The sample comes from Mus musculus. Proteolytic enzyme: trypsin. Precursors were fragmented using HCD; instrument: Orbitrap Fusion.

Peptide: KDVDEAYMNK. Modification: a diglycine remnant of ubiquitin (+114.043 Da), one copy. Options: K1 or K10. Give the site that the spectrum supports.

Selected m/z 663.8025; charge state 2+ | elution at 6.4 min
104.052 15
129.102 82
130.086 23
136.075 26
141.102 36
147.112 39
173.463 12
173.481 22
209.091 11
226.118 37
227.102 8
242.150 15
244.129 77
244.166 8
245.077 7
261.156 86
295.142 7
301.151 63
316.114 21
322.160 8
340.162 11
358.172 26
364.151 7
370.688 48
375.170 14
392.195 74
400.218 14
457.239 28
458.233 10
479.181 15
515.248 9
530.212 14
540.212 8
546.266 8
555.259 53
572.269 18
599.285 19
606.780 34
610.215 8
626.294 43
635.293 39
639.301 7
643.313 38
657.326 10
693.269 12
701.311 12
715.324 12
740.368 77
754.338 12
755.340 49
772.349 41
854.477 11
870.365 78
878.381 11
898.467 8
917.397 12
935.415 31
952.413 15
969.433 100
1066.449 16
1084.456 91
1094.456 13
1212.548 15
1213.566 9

Checked against y7 at 870.365, y8 at 969.433 and y9 at 1084.456: K1 fits, no fit for K10. Site assignment: K1 (K[GG]DVDEAYMNK).

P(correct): 99%
Marked peaks: 104.052 imm(M); 129.102 y1-H2O; 130.086 y1-NH3; 136.075 imm(Y); 147.112 y1; 244.129 y2-NH3; 245.077 internal DE; 261.156 y2; 316.114 internal DEA; 340.162 b2-H2O; 358.172 b2; 364.151 internal EAY; 375.170 y3-NH3; 392.195 y3; 457.239 b3; 555.259 y4; 572.269 b4; 626.294 y5; 701.311 b5; 754.338 b6-H2O; 755.340 y6; 772.349 b6; 870.365 y7; 917.397 b7-H2O; 935.415 b7; 952.413 y8-NH3; 969.433 y8; 1066.449 b8; 1084.456 y9